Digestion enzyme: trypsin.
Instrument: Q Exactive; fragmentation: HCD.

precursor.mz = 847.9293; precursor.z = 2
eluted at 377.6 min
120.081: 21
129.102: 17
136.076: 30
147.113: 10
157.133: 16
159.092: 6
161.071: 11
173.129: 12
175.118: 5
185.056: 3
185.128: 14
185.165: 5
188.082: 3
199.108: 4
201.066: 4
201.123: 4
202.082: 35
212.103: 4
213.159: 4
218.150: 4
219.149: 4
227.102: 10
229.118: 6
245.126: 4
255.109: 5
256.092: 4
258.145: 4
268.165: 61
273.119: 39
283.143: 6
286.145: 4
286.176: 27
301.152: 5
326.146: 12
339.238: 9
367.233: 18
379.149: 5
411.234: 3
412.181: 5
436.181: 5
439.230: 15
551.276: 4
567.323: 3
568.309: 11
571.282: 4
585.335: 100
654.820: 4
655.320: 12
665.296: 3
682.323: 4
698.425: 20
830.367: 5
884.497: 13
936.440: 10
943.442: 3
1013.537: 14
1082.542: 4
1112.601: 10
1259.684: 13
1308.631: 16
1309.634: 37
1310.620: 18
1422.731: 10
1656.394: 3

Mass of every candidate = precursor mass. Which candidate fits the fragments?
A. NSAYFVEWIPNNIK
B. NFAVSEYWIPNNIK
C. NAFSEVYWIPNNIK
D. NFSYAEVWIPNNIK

NSAYFVEWIPNNIK, listed as A.

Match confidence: 99%
Fragment ions:
ion	m/z
imm(F)	120.081
y1-H2O	129.102
imm(Y)	136.076
y1	147.113
imm(W)	159.092
b2-NH3	185.056
internal-VE-CO	201.123
b2	202.082
internal-PN	212.103
internal-VE	229.118
a3	245.126
b3-H2O	255.109
b3-NH3	256.092
b3	273.119
internal-PNN	326.146
b4	436.181
internal-IPNN	439.230
y5-NH3	568.309
y5	585.335
b6-NH3	665.296
b6	682.323
y6	698.425
y7	884.497
y8	1013.537
y9	1112.601
y10	1259.684
y11	1422.731